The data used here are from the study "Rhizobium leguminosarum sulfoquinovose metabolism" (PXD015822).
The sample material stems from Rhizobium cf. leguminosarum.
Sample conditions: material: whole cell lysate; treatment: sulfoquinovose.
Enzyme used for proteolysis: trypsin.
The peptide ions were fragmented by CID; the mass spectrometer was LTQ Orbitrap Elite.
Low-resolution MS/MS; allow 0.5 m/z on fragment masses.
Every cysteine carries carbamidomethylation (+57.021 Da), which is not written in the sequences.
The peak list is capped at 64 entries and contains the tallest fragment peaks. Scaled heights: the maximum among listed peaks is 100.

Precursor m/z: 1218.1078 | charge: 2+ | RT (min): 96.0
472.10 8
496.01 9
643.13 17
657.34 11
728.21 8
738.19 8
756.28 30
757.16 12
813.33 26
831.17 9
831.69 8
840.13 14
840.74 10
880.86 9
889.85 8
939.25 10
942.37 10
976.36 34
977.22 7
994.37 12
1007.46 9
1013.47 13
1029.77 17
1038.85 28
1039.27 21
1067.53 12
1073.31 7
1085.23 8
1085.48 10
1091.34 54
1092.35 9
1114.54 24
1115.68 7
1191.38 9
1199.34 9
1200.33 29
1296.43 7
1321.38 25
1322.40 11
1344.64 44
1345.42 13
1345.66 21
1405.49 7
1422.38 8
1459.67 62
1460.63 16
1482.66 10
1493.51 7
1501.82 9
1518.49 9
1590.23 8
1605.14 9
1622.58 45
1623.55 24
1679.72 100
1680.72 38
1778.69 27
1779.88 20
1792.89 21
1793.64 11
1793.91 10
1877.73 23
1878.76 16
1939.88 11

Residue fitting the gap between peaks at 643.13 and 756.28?
Peak-to-peak difference 113.15; matches leucine or isoleucine (L/I), residue mass 113.08.

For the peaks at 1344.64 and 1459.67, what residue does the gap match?
The peaks are 115.03 apart, matching aspartate (D) with residue mass 115.03.

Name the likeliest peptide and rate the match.
HGATEFLGYDTETAEGVVQAIVK - very strong, 99%

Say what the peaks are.
b5 (496.01); b6 (643.13); y6 (657.34); a7 (728.21); b7-H2O (738.19); b7 (756.28); b7 iso1 (757.16); b8 or y8 (813.33); b17 2+ (889.85); y9 (942.37); b9 (976.36); b9 iso1 (977.22); y10 (1013.47); b20 2+ (1038.85); b10-H2O (1073.31); y20 2+ (1085.48); b10 (1091.34); b10 iso1 (1092.35); y11 (1114.54); y11 iso1 (1115.68); b12 (1321.38); b12 iso1 (1322.40); y13 (1344.64); b13-NH3 (1405.49); b13 (1422.38); y14 (1459.67); y14 iso1 (1460.63); b14 (1493.51); b15 or y15 (1622.58); y16 (1679.72); y16 iso1 (1680.72); b17 (1778.69); b17 iso1 (1779.88); y17 (1792.89); b18 (1877.73); b18 iso1 (1878.76); y18 (1939.88)